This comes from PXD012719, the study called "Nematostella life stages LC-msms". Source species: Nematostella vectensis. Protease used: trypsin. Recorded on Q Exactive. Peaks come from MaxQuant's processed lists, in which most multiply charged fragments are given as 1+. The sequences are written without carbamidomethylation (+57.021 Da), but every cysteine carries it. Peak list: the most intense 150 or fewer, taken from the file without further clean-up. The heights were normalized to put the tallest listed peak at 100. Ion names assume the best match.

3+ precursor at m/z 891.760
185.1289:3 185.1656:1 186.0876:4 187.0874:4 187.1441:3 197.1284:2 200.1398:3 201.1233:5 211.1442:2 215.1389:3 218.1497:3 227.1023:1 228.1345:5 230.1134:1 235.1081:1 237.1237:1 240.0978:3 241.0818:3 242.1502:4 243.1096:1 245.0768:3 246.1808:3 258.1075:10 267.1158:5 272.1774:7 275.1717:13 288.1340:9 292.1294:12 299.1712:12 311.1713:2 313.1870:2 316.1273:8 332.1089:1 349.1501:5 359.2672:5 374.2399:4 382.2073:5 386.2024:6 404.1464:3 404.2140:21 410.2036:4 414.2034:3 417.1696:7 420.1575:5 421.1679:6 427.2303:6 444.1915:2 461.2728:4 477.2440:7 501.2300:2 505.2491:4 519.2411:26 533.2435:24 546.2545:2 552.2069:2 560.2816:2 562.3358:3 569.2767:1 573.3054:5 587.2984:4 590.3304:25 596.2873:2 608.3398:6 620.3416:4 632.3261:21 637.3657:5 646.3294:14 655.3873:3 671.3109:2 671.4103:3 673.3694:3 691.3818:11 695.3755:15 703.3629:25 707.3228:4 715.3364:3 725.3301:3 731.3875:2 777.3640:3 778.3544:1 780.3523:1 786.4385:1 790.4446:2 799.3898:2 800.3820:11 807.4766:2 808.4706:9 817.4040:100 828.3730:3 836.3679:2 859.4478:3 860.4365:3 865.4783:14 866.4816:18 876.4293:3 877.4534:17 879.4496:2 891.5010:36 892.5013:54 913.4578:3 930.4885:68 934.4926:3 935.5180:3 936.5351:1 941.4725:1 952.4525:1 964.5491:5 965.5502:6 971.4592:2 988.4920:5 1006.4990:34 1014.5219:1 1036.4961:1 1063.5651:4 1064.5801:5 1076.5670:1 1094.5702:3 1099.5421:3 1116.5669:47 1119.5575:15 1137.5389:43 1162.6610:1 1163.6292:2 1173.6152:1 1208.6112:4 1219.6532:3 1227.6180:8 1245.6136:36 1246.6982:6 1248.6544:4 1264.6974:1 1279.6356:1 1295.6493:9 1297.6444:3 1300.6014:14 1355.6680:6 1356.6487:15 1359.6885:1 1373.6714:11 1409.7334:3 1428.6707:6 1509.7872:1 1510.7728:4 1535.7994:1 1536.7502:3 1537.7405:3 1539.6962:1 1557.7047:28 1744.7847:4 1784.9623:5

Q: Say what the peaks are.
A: y2 218.1497 | y3 275.1717 | y4 404.2140 | y5 519.2411 | y6 632.3261 | y7 703.3629 | y8 817.4040 | y9 930.4885 | y10 1116.5669 | y11 1245.6136 | y12 1373.6714 | b4 477.2440 | b5 590.3304 | b6 691.3818 | b7 877.4534 | b8 1006.4990 | b9 1137.5389 | b9²⁺ 569.2767 | b10 1300.6014 | b11 1428.6707 | b12 1557.7047 | y2-H2O 200.1398 | y2-NH3 201.1233 | y4-H2O 386.2024 | y5-H2O 501.2300 | y8-H2O 799.3898 | y8-NH3 800.3820 | y9-NH3 913.4578 | y10-NH3 1099.5421 | y12-H2O 1355.6680 | y12-NH3 1356.6487 | b5-NH3 573.3054 | b6-H2O 673.3694 | b7-H2O 859.4478 | b7-NH3 860.4365 | b8-H2O 988.4920 | b12-H2O 1539.6962 | a5 562.3358 | internal AI 185.1289 | internal NA 186.0876 | internal IT-CO 187.1441 | internal IT-H2O 197.1284 | internal IT 215.1389 | internal IN 228.1345 | internal QE-CO 230.1134 | internal QE-H2O 240.0978 | internal DE 245.0768 | internal QE 258.1075 | internal TW 288.1340 | internal YQ 292.1294 | internal NAI 299.1712 | internal WE 316.1273 | internal YNA 349.1501 | internal QEW 444.1915

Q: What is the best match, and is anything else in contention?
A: {"KYNAITWEMYQEWINALDEGAK": 0.99}

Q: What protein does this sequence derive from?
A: Delta(3),Delta(2)-enoyl-CoA isomerase (NEMVEDRAFT_v1g194333, A7SWU2), residues 159 to 180.

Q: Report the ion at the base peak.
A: The peak at m/z 817.4040 is the ion y8, which here means the last 8 residues (NALDEGAK), charge 1+.